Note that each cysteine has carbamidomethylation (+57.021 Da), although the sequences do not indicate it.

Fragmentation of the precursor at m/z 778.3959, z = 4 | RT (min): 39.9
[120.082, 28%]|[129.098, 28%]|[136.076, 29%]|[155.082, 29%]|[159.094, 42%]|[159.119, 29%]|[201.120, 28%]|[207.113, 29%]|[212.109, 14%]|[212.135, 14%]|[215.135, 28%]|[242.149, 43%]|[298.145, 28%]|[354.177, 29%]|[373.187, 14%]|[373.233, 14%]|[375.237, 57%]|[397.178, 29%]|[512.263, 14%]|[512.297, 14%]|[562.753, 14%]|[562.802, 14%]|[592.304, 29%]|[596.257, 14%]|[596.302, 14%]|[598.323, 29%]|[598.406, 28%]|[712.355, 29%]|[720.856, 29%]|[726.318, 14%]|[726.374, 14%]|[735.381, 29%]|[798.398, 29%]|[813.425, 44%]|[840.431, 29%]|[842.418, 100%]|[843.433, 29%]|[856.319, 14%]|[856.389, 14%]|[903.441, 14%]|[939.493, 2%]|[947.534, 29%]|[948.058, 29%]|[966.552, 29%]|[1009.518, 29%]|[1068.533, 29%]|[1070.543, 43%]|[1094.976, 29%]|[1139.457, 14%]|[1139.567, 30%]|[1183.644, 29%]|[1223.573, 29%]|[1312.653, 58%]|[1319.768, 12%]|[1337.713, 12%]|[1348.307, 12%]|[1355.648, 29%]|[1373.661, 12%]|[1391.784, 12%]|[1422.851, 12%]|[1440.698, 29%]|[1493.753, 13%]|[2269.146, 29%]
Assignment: (ac)-SSDTKPIAPEAFSIAIQELTDDNLHSIR
Conf.: fairly confident, 90%
Alternatives: n/a
Elemental formula: C135H216N36O48
Theoretical neutral mass: 3109.5568 Da
Precursor error: -0.7 ppm
Observed mass: 3109.554 Da
Interpreted peaks: 120.082 imm(F) | 375.237 y3 | 512.297 y4 | 592.304 y10²⁺ | 712.355 y12-NH3²⁺ | 720.856 y12²⁺ | 842.418 b8 | 939.493 b9 | 1068.533 b10 | 1070.543 y9 | 1139.567 b11 | 1312.653 y11 | 1355.648 b13-H2O | 1373.661 b13 | 1440.698 y12 | 2269.146 y20

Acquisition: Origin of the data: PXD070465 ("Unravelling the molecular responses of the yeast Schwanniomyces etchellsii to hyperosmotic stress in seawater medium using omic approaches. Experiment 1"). Sample conditions: organism: Schwanniomyces etchellsii; strain: CECT 11406; material: yeast cells. Proteins were digested with trypsin. Spectra were acquired on TripleTOF 6600+.